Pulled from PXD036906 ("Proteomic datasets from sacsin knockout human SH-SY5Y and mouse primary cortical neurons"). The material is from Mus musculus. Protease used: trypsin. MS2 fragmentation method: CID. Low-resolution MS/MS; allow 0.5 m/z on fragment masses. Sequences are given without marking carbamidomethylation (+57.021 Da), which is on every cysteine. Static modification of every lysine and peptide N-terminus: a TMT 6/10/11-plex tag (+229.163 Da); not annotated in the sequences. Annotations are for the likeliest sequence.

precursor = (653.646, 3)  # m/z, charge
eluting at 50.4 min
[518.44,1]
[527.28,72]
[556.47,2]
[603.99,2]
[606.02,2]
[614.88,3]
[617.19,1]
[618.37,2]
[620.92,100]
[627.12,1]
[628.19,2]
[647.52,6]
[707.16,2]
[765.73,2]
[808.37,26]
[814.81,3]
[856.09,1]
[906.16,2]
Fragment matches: 808.37 -> y15^2; 603.99 -> b10^2
Likeliest peptide: NDGSVGGVQYFSCSPR
Est. probability: 60%
Other possibilities: something unlisted (confidence 40%)
Precursor neutral mass: 1957.916 Da